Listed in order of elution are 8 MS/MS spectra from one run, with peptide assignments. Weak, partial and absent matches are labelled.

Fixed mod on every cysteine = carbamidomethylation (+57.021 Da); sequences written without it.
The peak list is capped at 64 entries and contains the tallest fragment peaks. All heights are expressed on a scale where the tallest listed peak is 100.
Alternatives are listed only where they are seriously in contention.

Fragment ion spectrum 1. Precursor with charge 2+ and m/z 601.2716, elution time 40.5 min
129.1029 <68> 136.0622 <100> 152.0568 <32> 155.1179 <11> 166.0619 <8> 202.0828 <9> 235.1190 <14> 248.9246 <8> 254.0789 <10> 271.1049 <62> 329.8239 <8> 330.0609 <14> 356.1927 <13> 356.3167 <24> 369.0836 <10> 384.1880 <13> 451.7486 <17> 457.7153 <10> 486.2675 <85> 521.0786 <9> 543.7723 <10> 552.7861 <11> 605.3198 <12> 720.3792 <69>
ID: SNS[Phospho]LPHPAGGGK
Confidence in the match: probable, 90%
Mods: phosphorylation on S3
Calculated mass: 1200.5289 Da
Error: -0.2 ppm
Backbone bonds with an ion: 4 of 11
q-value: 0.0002
Protein match: Dystrophia myotonica WD repeat-containing protein (DMWD, Q09019)
Taxon: Homo sapiens
Assignments: y6 486.2675; y8 720.3792; b2 202.0828; b3 369.0836; y1-H2O 129.1029; y10-H3PO4^2+ 451.7486; b3-H3PO4 271.1049; b4-H3PO4 384.1880; internal PH 235.1190

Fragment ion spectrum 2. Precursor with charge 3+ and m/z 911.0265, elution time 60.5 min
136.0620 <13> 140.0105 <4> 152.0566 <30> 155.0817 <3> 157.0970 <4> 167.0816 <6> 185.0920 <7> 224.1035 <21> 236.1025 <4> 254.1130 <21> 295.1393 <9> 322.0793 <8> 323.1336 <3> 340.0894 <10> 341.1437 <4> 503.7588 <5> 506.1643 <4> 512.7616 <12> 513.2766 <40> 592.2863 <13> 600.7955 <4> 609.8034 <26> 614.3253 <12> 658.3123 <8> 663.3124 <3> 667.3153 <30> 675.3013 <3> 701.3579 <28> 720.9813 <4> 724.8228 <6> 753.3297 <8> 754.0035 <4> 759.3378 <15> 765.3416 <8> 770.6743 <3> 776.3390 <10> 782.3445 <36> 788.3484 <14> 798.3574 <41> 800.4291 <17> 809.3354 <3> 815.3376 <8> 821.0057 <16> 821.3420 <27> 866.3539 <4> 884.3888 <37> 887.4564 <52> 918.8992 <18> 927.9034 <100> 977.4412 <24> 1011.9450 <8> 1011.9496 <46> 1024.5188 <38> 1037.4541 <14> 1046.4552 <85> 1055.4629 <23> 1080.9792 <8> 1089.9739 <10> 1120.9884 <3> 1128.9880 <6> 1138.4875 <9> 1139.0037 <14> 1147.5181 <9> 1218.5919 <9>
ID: ATS[Phospho]PSSS[Phospho]VSGDFDDGHHSVSTPGPSR
Confidence in the match: likely, 70%
Runners-up: AT[Phospho]SPSSS[Phospho]VSGDFDDGHHSVSTPGPSR (unlikely, 15%)
Protein match: Protein polybromo-1 (PBRM1, Q86U86)
Taxon: Homo sapiens
Assignments (first sequence): y5 513.2766; y6 614.3253; y7 701.3579; y8 800.4291; y9 887.4564; y10 1024.5188; y10^2+ 512.7616; y12 1218.5919; y12^2+ 609.8034; y13^2+ 667.3153; y14^2+ 724.8228; y15^2+ 798.3574; y17^2+ 884.3888; y18^2+ 927.9034; y19^2+ 977.4412; b3 340.0894; y10-H2O^2+ 503.7588; y12-H2O^2+ 600.7955; y13-H2O^2+ 658.3123; y18-H2O^2+ 918.8992; y20-H3PO4^2+ 1011.9496; y21-H3PO4^2+ 1055.4629; y23-H3PO4^2+ 1147.5181; b2-H2O 155.0817; b3-H2O 322.0793; b5-H2O 506.1643; internal PS-CO 157.0970; internal PS-H2O 167.0816; internal PS 185.0920

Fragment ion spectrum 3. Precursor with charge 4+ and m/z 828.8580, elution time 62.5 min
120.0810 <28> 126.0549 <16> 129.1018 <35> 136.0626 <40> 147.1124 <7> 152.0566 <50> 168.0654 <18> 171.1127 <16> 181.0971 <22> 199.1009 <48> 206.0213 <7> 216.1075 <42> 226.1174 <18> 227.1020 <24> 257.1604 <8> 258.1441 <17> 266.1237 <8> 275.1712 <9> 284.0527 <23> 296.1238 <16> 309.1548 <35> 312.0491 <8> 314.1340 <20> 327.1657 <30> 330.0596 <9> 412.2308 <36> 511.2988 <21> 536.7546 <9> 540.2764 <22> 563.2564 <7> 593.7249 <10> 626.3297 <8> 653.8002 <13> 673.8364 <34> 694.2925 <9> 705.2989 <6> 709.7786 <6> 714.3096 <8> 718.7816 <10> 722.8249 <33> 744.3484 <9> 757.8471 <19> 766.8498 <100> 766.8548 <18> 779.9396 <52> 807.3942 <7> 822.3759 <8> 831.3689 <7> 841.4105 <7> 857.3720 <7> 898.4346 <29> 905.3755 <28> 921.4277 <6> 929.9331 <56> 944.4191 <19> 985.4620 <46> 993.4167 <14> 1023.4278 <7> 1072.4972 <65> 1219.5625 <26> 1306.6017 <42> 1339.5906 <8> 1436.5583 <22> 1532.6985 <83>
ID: TNS[Phospho]DSALHQSTMTPTQPESFSSGSQDVHQK
Confidence in the match: unlikely, 30%
Runners-up: TNSDS[Phospho]ALHQSTMTPTQPESFSSGSQDVHQK (unlikely, 15%); TNSDSALHQS[Phospho]TMTPTQPESFSSGSQDVHQK (unlikely, 15%); TNSDSALHQSTMT[Phospho]PTQPESFSSGSQDVHQK (unlikely, 10%)
Assignments (first sequence): y1 147.1124; y2 275.1712; y3 412.2308; y4 511.2988; y5 626.3297; y7 841.4105; y8 898.4346; y9 985.4620; y10 1072.4972; y10^2+ 536.7546; y11 1219.5625; y12 1306.6017; y12^2+ 653.8002; y14 1532.6985; y14^2+ 766.8548; y17^2+ 929.9331; y1-H2O 129.1018; y2-H2O 257.1604; y2-NH3 258.1441; y14-H2O^2+ 757.8471; y15-NH3^2+ 822.3759; y17-NH3^2+ 921.4277; b13-H2O 1436.5583; b13-H2O^2+ 718.7816; internal PES-H2O 296.1238; internal PTQ-H2O 309.1548; internal PES 314.1340; internal PTQ 327.1657; F immonium 120.0810

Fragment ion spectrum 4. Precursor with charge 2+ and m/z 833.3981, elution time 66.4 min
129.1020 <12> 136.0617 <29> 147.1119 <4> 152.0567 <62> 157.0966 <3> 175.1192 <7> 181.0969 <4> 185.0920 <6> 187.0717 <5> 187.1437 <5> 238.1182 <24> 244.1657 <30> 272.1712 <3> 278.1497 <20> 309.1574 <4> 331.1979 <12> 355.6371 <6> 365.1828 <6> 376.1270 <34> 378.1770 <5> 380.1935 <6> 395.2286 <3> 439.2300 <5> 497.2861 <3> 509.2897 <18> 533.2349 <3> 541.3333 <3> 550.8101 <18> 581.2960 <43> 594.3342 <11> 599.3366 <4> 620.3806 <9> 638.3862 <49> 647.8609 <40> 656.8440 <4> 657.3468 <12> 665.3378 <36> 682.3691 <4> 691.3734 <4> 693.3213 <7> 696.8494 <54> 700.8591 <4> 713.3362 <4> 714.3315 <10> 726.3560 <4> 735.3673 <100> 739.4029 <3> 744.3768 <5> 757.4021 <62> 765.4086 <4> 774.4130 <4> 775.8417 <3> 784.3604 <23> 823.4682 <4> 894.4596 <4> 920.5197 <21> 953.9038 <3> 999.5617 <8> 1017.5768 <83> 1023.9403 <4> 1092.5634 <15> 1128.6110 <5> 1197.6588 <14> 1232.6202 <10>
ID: GESPPT[Phospho]PPGQPPISPK
Confidence in the match: confident, 99%
Mods: phosphorylation on T6
Calculated mass: 1664.7811 Da
Error: +0.3 ppm
Backbone bonds with an ion: 10 of 15
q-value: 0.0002
Protein match: Phosphatidylinositol 3,4,5-trisphosphate 5-phosphatase 1 (INPP5D, Q92835)
Taxon: Homo sapiens
Assignments: y1 147.1119; y2 244.1657; y3 331.1979; y5 541.3333; y6 638.3862; y8 823.4682; y9 920.5197; y10 1017.5768; y10^2+ 509.2897; y13^2+ 696.8494; b2 187.0717; y1-H2O 129.1020; y6-H2O 620.3806; y10-H2O 999.5617; y11-H3PO4^2+ 550.8101; y12-H3PO4 1197.6588; y12-H3PO4^2+ 599.3366; y13-H3PO4^2+ 647.8609; y14-H3PO4^2+ 691.3734; internal PPT[Phospho] 376.1270; internal PPGQ 380.1935; internal PPIS 395.2286

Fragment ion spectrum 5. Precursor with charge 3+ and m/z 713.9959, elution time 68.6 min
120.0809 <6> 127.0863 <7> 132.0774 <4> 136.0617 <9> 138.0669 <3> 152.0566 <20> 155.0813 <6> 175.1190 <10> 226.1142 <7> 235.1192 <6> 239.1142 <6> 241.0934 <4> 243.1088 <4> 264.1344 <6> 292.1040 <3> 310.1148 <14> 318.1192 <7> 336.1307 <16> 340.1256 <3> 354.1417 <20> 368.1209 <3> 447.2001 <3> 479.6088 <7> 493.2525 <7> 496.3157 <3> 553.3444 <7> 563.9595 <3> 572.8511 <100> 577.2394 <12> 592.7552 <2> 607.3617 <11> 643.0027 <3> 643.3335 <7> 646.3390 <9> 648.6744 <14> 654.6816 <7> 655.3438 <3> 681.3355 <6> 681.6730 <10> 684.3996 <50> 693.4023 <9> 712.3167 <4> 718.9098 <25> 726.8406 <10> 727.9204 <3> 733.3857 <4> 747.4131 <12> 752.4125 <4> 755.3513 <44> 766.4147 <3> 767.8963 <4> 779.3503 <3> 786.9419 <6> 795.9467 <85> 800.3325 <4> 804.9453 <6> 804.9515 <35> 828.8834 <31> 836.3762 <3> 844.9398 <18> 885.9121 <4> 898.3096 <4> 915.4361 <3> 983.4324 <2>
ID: DTHPGS[Phospho]PGS[Phospho]PGPALRPLPAR
Confidence in the match: probable, 85%
Mods: phosphorylation on S6 and phosphorylation on S9
Calculated mass: 2138.9664 Da
Error: -0.2 ppm
Backbone bonds with an ion: 5 of 19
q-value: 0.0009
Protein match: Zinc finger protein 444 (ZNF444, Q8N0Y2)
Taxon: Homo sapiens
Assignments: y1 175.1190; y5 553.3444; y11^2+ 572.8511; y14^2+ 733.3857; b3 354.1417; b19^2+ 983.4324; y12-H3PO4^2+ 607.3617; y14-H3PO4^2+ 684.3996; y15-H3PO4^2+ 767.8963; y17-H3PO4^2+ 844.9398; b3-H2O 336.1307; b6-H3PO4 577.2394; b9-H3PO4 898.3096; prec-H3PO4^3+ 681.3355; prec-H3PO4^3+ M+1 681.6730

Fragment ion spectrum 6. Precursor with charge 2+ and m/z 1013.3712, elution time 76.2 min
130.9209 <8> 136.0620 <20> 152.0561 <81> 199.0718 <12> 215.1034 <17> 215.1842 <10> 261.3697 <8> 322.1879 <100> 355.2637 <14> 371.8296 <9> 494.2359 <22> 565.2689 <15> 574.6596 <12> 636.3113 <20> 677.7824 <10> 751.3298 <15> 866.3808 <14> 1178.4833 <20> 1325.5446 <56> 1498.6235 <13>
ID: VDSEGDFS[Phospho]ENDDAAGDFR
Confidence in the match: confident, 99%
Mods: phosphorylation on S8
Calculated mass: 2024.7273 Da
Error: +0.3 ppm
Backbone bonds with an ion: 6 of 17
Protein match: A-kinase anchor protein 8 (AKAP8, O43823)
Taxon: Homo sapiens
Assignments: y2 322.1879; y4 494.2359; y5 565.2689; y6 636.3113; y7 751.3298; b2 215.1034; y11-H3PO4 1178.4833; y12-H3PO4 1325.5446

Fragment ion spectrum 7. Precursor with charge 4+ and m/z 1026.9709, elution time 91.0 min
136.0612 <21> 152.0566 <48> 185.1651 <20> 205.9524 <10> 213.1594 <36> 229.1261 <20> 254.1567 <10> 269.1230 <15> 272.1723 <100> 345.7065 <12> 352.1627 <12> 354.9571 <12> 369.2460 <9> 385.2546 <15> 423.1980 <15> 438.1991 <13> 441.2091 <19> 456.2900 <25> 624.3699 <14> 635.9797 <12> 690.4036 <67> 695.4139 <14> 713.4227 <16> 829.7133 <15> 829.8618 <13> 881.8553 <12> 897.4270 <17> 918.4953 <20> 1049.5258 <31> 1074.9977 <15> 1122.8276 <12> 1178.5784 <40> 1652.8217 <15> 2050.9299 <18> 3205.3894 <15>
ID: IVVGSSVAPGNTAPS[Phospho]PSSPTS[Phospho]PTSDATTSLEMNNPHAIPR
Confidence in the match: unlikely, 10%
Runners-up: IVVGSSVAPGNTAPSPSS[Phospho]PTS[Phospho]PTSDATTSLEMNNPHAIPR (unlikely, 10%); IVVGSSVAPGNTAPS[Phospho]PSS[Phospho]PTSPTSDATTSLEMNNPHAIPR (unlikely, 10%)
Assignments (first sequence): y2 272.1723; y3 385.2546; y6 690.4036; y6^2+ 345.7065; y8 918.4953; y9 1049.5258; y10 1178.5784; b2 213.1594; b4 369.2460; b5 456.2900; b8 713.4227; b7-H2O 624.3699; b8-H2O 695.4139; a2 185.1651; internal PGN 269.1230; internal PGNTA 441.2091

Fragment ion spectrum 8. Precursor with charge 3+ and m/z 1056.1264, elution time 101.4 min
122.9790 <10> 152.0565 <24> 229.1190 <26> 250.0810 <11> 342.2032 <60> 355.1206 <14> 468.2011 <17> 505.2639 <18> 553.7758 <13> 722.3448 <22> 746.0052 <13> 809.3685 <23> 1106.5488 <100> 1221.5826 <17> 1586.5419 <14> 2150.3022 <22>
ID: DLIYINDEDPS[Phospho]SSIESSDPSLSSSATSNR
Confidence in the match: unlikely, 25%
Runners-up: DLIYINDEDPSSS[Phospho]IESSDPSLSSSATSNR (unlikely, 20%); DLIYINDEDPSS[Phospho]SIESSDPSLSSSATSNR (unlikely, 20%); DLIYINDEDPSSSIES[Phospho]SDPSLSSSATSNR (unlikely, 15%)
Assignments (first sequence): y7 722.3448; y8 809.3685; y11 1106.5488; y11^2+ 553.7758; y12 1221.5826; b2 229.1190; b3 342.2032; b4 505.2639

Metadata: The specimen is from Homo sapiens. Experimental condition: strain: Nalm-6; material: leukaemia cells isolated from co-culture; health: acute lymphoblastic leukaemia; medium: RPMI 1640 with 10% FBS; extract: phosphopeptides (TiO2 enrichment). Peptides were generated by digestion with trypsin. MS instrument: Q Exactive.